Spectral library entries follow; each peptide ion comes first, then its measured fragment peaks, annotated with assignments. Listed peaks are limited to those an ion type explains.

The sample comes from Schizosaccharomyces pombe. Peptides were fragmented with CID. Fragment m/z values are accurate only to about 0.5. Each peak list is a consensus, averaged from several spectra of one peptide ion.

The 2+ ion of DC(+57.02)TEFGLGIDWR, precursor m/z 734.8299
276.1 | 5 <b2>
361.2 | 48 <y2>
476.2 | 37 <y3>
477.2 | 7 <y3+i>
488.1 | 9 <b4-H2O>
506.2 | 7 <b4>
588.4 | 44 <y10-H2O²⁺>
635.3 | 7 <b5-H2O>
646.4 | 100 <y5>
647.5 | 13 <y5+i>
653.2 | 18 <b5>
677.6 | 7 <y11²⁺>
759.4 | 11 <y6>
805.2 | 17 <b7-H2O>
816.4 | 61 <y7>
817.5 | 17 <y7+i>
823.2 | 26 <b7>
862.3 | 8 <b8-H2O>
880.3 | 13 <b8>
881.2 | 7 <b8+i>
963.3 | 49 <y8>
975.5 | 14 <b9-H2O>
976.4 | 5 <b9-H2O+i>
993.3 | 37 <b9>
994.4 | 18 <b9+i>
1092.4 | 15 <y9>
1093.5 | 8 <y9+i>
1108.3 | 14 <b10>
1193.6 | 21 <y10>
Confidence in the match: confident

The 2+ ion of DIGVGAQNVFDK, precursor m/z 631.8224
201.1 | 9 <a2>
229.1 | 8 <b2>
262.2 | 3 <y2>
286.2 | 11 <b3>
357.2 | 9 <a4>
385.2 | 14 <b4>
409.2 | 14 <y3>
410.2 | 1 <y3+i>
439.8 | 2 <y8²⁺>
442.3 | 3 <b5>
489.3 | 5 <y9²⁺>
513.3 | 4 <b6>
517.9 | 44 <y10²⁺>
574.4 | 3 <y11²⁺>
605.3 | 3 <y5-NH3>
606.2 | 1 <y5-NH3+i>
641.3 | 1 <b7>
733.4 | 2 <y6-NH3>
750.4 | 11 <y6>
751.4 | 2 <y6+i>
755.4 | 2 <b8>
821.4 | 10 <y7>
822.4 | 2 <y7+i>
836.4 | 2 <b9-H2O>
837.4 | 2 <b9-NH3>
854.4 | 11 <b9>
855.4 | 2 <b9+i>
878.4 | 100 <y8>
879.4 | 18 <y8+i>
977.5 | 5 <y9>
978.5 | 1 <y9+i>
1001.5 | 4 <b10>
1002.5 | 1 <b10+i>
1034.5 | 23 <y10>
1035.5 | 6 <y10+i>
1116.4 | 4 <b11>
1117.4 | 1 <b11+i>
Confidence in the match: confident

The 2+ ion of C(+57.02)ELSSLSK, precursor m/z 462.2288
234.1 | 5 <y2>
262.1 | 9 <a2>
272.0 | 5 <b2-H2O>
290.1 | 18 <b2>
347.3 | 3 <y3>
403.2 | 15 <b3>
404.3 | 2 <b3+i>
434.2 | 10 <y4>
453.2 | 100 <precursor-H2O²⁺>
521.3 | 35 <y5>
522.3 | 5 <y5+i>
616.4 | 3 <y6-H2O>
634.3 | 66 <y6>
635.3 | 14 <y6+i>
763.4 | 3 <y7>
Confidence in the match: confident

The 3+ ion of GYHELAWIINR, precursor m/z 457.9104
258.3 | 16 <y4²⁺>
289.3 | 23 <y2>
351.2 | 27 <y5²⁺>
384.3 | 2 <y3-H2O>
402.4 | 100 <y3>
403.3 | 17 <y3+i>
429.4 | 27 <b7²⁺>
485.8 | 49 <b8²⁺>
515.4 | 33 <y4>
516.6 | 7 <y4+i>
542.2 | 8 <b9²⁺>
600.3 | 3 <b5>
671.3 | 29 <b6>
672.3 | 5 <b6+i>
701.5 | 7 <y5>
857.5 | 15 <b7>
Confidence in the match: confident